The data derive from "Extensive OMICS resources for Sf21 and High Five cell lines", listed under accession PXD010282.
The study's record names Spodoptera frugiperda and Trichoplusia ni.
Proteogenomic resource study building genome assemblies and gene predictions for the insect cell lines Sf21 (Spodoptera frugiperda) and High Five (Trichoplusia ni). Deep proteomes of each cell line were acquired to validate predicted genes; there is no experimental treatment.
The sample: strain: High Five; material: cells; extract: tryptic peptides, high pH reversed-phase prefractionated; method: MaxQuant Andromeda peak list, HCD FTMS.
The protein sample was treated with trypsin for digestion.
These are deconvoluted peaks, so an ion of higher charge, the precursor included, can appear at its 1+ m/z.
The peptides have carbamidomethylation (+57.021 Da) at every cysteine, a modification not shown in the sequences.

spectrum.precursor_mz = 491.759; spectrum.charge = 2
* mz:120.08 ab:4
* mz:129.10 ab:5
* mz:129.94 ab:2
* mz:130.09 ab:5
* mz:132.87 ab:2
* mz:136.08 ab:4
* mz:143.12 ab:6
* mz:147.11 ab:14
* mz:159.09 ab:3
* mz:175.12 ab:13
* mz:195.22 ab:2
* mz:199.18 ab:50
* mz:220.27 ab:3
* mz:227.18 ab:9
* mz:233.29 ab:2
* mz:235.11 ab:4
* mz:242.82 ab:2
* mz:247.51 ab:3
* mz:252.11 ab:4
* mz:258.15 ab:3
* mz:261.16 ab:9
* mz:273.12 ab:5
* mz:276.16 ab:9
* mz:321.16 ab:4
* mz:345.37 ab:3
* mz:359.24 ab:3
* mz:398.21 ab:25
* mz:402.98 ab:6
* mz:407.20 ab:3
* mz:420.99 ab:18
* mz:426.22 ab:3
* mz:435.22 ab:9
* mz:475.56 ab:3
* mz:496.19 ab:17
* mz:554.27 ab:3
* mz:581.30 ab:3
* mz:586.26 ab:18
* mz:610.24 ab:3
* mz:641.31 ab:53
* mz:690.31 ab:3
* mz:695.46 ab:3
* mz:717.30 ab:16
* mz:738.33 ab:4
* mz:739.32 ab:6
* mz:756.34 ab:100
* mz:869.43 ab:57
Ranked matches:
1) ILDGWHNK	99%
PTMs: none | Share of listed intensity explained: 72% | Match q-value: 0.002 | Source protein: Hydroxyacyl-coenzyme A dehydrogenase, mitochondrial (LOC113503789, A0A7E5WNH9) | Position in protein: 270-277 | Taxon: Trichoplusia ni | Termini: one end was not made by the enzyme | Residues whose order the peaks leave open: G4-W5
Assignments:
m/z 756.34: y6
m/z 869.43: y7
m/z 641.31: y5
m/z 199.18: a2
m/z 398.21: y3
m/z 496.19: int DGWH
m/z 147.11: y1
m/z 261.16: y2
m/z 227.18: b2
m/z 435.22: y7(2+)
m/z 739.32: y6-NH3
m/z 129.10: y1-H2O
m/z 130.09: y1-NH3
m/z 252.11: int HN
m/z 321.16: y5(2+)
m/z 738.33: y6-H2O
m/z 426.22: y7-H2O(2+)
m/z 159.09: W immonium